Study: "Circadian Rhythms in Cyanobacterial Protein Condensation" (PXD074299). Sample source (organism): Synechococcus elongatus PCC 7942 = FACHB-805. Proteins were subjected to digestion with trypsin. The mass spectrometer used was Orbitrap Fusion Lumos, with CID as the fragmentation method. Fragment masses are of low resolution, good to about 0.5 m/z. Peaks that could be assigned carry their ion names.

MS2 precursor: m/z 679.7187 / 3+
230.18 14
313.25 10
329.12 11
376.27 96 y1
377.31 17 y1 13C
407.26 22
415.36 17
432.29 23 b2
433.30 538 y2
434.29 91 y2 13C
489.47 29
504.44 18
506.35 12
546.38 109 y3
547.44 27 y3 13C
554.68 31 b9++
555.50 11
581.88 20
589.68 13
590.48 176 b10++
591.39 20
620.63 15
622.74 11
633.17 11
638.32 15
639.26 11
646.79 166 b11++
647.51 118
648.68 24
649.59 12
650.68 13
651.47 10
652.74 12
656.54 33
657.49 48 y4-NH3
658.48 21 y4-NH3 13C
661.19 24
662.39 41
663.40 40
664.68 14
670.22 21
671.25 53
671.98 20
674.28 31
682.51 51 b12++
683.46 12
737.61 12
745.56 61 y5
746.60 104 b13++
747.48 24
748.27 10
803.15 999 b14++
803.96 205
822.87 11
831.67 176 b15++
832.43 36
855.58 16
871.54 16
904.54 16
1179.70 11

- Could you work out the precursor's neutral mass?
  2036.134 Da, which is the difference m/z − 1.00728 multiplied by 3.

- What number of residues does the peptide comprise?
  Peptide length = 16 residues.

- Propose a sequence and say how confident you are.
  (+229.16)-TTSSANLGM(+15.99)ALAQLGK(+229.16) (secure)

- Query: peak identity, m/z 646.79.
  You are looking at b11++ at m/z 646.79, which corresponds to the first 11 residues (TTSSANLGMAL), charge 2+.

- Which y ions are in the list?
  y1, y2, y3 and y5.

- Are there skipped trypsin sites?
  None present.

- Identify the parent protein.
  Septum site-determining protein MinD (Synpcc7942_0896, Q31PU3), residues 17 to 32.